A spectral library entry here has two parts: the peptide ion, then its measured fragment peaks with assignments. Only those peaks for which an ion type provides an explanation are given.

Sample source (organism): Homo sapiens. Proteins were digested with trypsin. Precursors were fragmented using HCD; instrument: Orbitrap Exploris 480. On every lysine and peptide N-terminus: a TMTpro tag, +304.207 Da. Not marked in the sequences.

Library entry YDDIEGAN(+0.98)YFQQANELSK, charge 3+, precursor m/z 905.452
120.081 = 76.0 = immonium F
136.076 = 100.0 = immonium Y
187.071 = 10.1 = internal EG
244.093 = 20.0 = internal NE
251.103 = 9.9 = internal N(+0.98)Y-CO
257.124 = 11.2 = internal QQ
276.134 = 13.9 = internal FQ
279.097 = 8.0 = internal N(+0.98)Y
305.215 = 35.1 = tag ion
451.320 = 56.2 = y1
468.277 = 10.9 = b1
538.352 = 67.2 = y2
583.304 = 17.0 = b2
651.436 = 31.7 = y3
698.332 = 83.2 = b3
780.479 = 14.2 = y4
811.416 = 43.7 = b4
894.521 = 17.6 = y5
940.458 = 31.7 = b5
965.560 = 11.1 = y6
997.479 = 17.2 = b6
1068.516 = 13.1 = b7
1183.544 = 73.5 = b8
1346.608 = 14.6 = b9
Probability: 0.99

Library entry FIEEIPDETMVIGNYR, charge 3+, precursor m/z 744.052
120.081 = 46.2 = immonium F
136.076 = 22.5 = immonium Y
175.119 = 41.9 = y1
185.092 = 18.3 = internal PD-CO
213.087 = 42.5 = internal PD
305.215 = 26.2 = tag ion
342.130 = 29.0 = internal PDE
443.178 = 11.1 = internal PDET
452.283 = 53.5 = b1
509.246 = 29.3 = y4
565.366 = 32.3 = b2
694.409 = 56.5 = b3
721.400 = 32.6 = y6
795.457 = 17.7 = a4
823.452 = 100.0 = b4
852.441 = 22.7 = y7
936.538 = 31.7 = b5
953.490 = 23.3 = y8
1082.533 = 13.2 = y9
1197.560 = 16.2 = y10
1294.611 = 41.4 = y11
Probability: 0.99

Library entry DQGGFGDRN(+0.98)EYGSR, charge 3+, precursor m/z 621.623
112.087 = 30.7 = immonium R-NH3
120.081 = 69.4 = immonium F
136.076 = 29.6 = immonium Y
158.093 = 26.1 = y1-NH3
175.119 = 100.0 = y1
262.151 = 13.7 = y2
305.215 = 87.3 = tag ion
319.173 = 15.6 = y3
420.241 = 32.7 = b1
441.707 = 25.7 = y7²⁺
482.237 = 30.1 = y4
593.267 = 15.8 = y5-H2O
611.278 = 51.0 = y5
662.344 = 15.6 = b4
713.805 = 15.0 = y13-NH3²⁺
722.318 = 29.8 = y13²⁺
726.303 = 24.2 = y6
Probability: 0.99